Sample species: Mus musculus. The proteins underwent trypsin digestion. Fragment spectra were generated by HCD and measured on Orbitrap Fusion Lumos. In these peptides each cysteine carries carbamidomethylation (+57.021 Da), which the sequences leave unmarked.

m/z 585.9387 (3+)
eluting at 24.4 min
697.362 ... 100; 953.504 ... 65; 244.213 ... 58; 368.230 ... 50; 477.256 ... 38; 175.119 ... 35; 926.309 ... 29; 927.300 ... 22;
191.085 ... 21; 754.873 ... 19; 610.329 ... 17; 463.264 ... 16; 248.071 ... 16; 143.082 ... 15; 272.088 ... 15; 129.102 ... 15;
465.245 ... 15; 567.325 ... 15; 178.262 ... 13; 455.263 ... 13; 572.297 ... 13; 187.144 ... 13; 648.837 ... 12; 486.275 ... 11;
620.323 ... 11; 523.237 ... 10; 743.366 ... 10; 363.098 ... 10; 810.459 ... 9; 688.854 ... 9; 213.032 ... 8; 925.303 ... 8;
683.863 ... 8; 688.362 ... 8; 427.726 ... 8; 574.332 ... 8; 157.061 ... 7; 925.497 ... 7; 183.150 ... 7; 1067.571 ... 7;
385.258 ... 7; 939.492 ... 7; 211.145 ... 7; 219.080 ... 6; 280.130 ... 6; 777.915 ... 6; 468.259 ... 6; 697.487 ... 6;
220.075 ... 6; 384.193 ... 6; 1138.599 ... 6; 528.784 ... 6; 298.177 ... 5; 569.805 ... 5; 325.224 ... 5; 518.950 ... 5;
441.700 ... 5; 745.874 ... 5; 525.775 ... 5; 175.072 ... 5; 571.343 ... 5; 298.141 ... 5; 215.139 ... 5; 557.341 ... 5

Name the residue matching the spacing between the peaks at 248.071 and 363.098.
The gap comes to 115.027. The residue that fits is aspartate (D), residue mass 115.027.

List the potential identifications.
SCDPGTAQEHVQAVTR - 0.99

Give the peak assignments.
175.12 (y(1)), 220.08 (a(2)), 248.07 (b(2)), 363.10 (b(3)), 465.25 (y(13)^3), 525.78 (y(9)-NH3^2), 569.81 (y(10)^2), 574.33 (y(5)), 620.32 (y(11)^2), 648.84 (y(12)^2), 688.36 (y(13)-H2O^2), 688.85 (y(13)-NH3^2), 697.36 (y(13)^2), 745.87 (y(14)-H2O^2), 754.87 (y(14)^2), 810.46 (y(7)), 939.49 (y(8)), 1067.57 (y(9)), 1138.60 (y(10))